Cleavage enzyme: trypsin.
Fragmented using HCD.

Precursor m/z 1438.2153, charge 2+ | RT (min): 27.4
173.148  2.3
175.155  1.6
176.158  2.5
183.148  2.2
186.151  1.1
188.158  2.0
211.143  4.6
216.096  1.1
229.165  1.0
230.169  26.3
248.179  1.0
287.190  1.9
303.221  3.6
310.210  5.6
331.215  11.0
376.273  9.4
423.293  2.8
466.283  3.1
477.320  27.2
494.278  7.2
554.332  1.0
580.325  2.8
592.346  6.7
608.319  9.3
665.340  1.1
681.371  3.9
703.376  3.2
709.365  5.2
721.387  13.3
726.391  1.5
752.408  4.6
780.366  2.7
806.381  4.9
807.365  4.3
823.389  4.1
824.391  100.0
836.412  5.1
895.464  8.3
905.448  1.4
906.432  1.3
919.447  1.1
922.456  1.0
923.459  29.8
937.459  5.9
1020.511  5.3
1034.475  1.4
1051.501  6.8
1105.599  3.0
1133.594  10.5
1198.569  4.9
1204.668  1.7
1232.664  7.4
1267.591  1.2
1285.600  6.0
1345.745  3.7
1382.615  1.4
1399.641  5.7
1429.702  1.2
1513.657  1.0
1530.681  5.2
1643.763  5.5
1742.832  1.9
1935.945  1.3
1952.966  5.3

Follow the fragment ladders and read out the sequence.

With m/z 1438.2153 and charge 2+, the precursor has a neutral mass of 2874.416 Da.

We read the y series from the C-terminus, starting from water plus a proton (19.018):
y1 376.273: +357.255 = K(+229.16)
y2 477.320: +101.047 = T
y3 592.346: +115.026 = D
y4 721.387: +129.041 = E
y5 836.412: +115.025 = D
y6 937.459: +101.047 = T
y7 1051.501: +114.042 = N
y8 1198.569: +147.068 = F
y9 1285.600: +87.031 = S
y10 1399.641: +114.041 = N
y11 1530.681: +131.040 = M
y12 1643.763: +113.082 = L/I
y13 1742.832: +99.069 = V
y15 1952.966: +210.134 = a gap that fits L/I + P (order open)
Between the last y ion and the whole peptide (MH+): 922.46 = an unassigned stretch

b ions in order from the N-terminus, measured from a proton (1.007):
b1 331.215: +330.208 = T with the terminal +229.16
b2 494.278: +163.063 = Y
b3 608.319: +114.041 = N
b4 709.365: +101.046 = T
b5 824.391: +115.026 = D
b6 923.459: +99.068 = V
b7 1020.511: +97.052 = P
b8 1133.594: +113.083 = L/I
b9 1232.664: +99.070 = V
b10 1345.745: +113.081 = L/I

Peptide match [TMT6plex]-TYNTDVPLVLMNSFNTDEDTK[TMT6plex]; calc. mass 2874.436 Da. The steps do not tell L from I, so the letters chosen there are not shown by the ladders.

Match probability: 99%
Peaks accounted for: 824.391 b5, 923.459 b6, 477.320 y2, 230.169 whole tag, 721.387 y4, 331.215 b1, 1133.594 b8, 376.273 y1, 608.319 b3, 895.464 a6, 1232.664 b9, 494.278 b2, 1051.501 y7, 592.346 y3, 1285.600 y9, 937.459 y6, 1399.641 y10, 310.210 internal VPL, 1643.763 y12, 1952.966 y15, 1020.511 b7, 709.365 b4, 1530.681 y11, 836.412 y5, 1198.569 y8, 806.381 b5-H2O, 211.143 internal PL, 807.365 b5-NH3, 681.371 a4, 1345.745 b10, 303.221 a1, 703.376 y4-H2O, 466.283 a2, 1105.599 a8, 423.293 internal PLVL, 580.325 a3, 183.148 internal PL-CO, 1742.832 y13, 1204.668 a9, 905.448 b6-H2O, 1034.475 y7-NH3, 1382.615 y10-NH3, 1935.945 y15-NH3, 906.432 b6-NH3, 1267.591 y9-H2O, 1429.702 precursor-NH3^2, 216.096 internal NT, 919.447 y6-H2O, 1513.657 y11-NH3, 554.332 internal PLVLM